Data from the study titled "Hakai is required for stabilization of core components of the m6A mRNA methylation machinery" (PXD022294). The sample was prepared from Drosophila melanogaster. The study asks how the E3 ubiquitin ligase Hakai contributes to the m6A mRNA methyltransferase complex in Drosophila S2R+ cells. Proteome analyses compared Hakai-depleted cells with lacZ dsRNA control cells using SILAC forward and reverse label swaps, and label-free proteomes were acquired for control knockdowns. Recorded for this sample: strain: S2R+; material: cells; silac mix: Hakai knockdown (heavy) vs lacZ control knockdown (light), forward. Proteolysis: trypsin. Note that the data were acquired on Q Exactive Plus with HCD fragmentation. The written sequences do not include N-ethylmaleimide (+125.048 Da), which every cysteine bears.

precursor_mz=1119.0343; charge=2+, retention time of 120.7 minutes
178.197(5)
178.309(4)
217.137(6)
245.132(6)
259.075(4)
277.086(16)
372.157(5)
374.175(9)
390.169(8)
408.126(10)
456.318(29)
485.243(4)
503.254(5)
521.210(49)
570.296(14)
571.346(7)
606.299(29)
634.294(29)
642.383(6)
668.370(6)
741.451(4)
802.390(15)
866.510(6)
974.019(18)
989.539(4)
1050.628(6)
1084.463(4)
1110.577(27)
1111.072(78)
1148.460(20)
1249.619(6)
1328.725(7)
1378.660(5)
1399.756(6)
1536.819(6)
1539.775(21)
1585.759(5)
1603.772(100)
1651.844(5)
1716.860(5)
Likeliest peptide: LMEM(+15.99)IPQEEMTM(+15.99)VADPIVK
Posterior probability: 0.80
Not ruled out: LM(+15.99)EMIPQEEMTM(+15.99)VADPIVK, 0.10; LMEM(+15.99)IPQEEM(+15.99)TMVADPIVK, 0.10
From protein: AT21416p (Past1, Q8T8W3); Observed mass: 2236.054 Da
Annotated peaks, assuming the first:
- a2, 217.137
- b2, 245.132
- internal EM(+15.99)-18, 259.075
- internal EM(+15.99), 277.086
- internal EM(+15.99)I-18, 372.157
- b3, 374.175
- internal EM(+15.99)I, 390.169
- internal MEM(+15.99), 408.126
- y4, 456.318
- b4, 521.210
- b5-64, 570.296
- y5, 571.346
- a5, 606.299
- b5, 634.294
- y6, 642.383
- y7, 741.451
- y14(2+), 802.390
- y9, 989.539
- y11, 1249.619
- y12, 1378.660
- y14-64, 1539.775
- y14-18, 1585.759
- y14, 1603.772
- y15, 1716.860